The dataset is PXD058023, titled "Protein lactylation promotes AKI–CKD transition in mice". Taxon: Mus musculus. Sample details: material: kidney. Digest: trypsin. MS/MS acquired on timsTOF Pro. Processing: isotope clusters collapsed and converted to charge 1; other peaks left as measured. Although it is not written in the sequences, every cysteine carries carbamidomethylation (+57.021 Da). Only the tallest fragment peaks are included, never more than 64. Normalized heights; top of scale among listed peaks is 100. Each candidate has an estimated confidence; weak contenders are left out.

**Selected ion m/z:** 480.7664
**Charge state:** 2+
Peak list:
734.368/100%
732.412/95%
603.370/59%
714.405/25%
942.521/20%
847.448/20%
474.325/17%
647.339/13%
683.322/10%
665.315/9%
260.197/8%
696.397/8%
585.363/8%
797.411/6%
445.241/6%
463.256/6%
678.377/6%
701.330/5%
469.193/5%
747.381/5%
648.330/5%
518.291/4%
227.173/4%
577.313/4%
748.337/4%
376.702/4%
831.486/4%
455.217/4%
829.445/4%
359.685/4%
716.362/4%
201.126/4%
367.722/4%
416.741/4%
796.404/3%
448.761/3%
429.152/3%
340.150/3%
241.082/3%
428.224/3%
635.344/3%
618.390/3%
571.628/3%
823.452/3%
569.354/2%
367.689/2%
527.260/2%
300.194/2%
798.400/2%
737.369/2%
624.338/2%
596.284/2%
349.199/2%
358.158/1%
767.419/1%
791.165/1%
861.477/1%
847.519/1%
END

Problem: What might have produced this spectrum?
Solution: EVEEK[+86.0368]IK
P(correct): 0.90

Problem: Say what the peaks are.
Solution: a(2) 201.13, y(2) 260.20, b(3)-H2O 340.15, b(3) 358.16, b(4)-H2O 469.19, y(3) 474.33, y(4)-H2O 585.36, y(4) 603.37, b(5)-H2O 683.32, b(5) 701.33, y(5)-H2O 714.41, y(5) 732.41, b(6)-H2O 796.40, y(6) 831.49

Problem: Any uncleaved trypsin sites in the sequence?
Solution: None were missed.